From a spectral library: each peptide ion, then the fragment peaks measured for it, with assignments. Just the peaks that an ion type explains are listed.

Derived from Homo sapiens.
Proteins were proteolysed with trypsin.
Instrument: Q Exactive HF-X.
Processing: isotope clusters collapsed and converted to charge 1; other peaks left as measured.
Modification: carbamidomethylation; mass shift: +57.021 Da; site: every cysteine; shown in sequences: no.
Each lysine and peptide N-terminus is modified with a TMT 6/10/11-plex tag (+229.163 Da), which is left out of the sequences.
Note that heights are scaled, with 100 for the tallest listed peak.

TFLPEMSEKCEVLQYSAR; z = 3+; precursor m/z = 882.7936
(120.081 | 3) "imm. F"
(136.076 | 3) "imm. Y"
(158.092 | 3) "y1-NH3"
(175.119 | 13) "y1"
(227.103 | 3) "internal-PE"
(230.170 | 26) "intact tag"
(303.223 | 4) "a1"
(331.218 | 15) "b1"
(450.291 | 5) "a2"
(478.286 | 25) "b2"
(496.251 | 4) "y4"
(563.376 | 7) "a3"
(591.371 | 23) "b3"
(624.310 | 3) "y5"
(737.394 | 4) "y6"
(817.466 | 7) "b5"
(836.464 | 5) "y7"
(1125.534 | 5) "y9"
(1482.793 | 10) "y10"
(1521.840 | 3) "b9"
(1698.867 | 5) "y12"
(1810.913 | 11) "b11"
(1829.908 | 9) "y13"
(1881.984 | 3) "a12"
(1909.981 | 9) "b12"
(2023.067 | 6) "b13"
(2056.004 | 39) "y15"
(2151.119 | 5) "b14"
(2169.089 | 7) "y16"
(2316.159 | 7) "y17"
(2646.365 | 100) "parent"
Chance of being right: 0.99

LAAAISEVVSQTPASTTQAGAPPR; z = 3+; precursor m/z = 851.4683
(102.055 | 16) "imm. E"
(169.097 | 10) "internal-PA"
(175.119 | 17) "y1"
(230.170 | 48) "intact tag"
(352.198 | 15) "y3-NH3"
(369.224 | 46) "y3"
(485.329 | 13) "b3"
(497.283 | 9) "y5"
(556.366 | 49) "b4"
(669.450 | 48) "b5"
(738.472 | 37) "b6-H2O"
(756.483 | 29) "b6"
(867.515 | 39) "b7-H2O"
(885.525 | 73) "b7"
(984.593 | 48) "b8"
(985.506 | 15) "y10"
(1056.544 | 9) "y11"
(1083.665 | 17) "b9"
(1153.597 | 100) "y12"
(1254.643 | 14) "y13"
Chance of being right: 0.99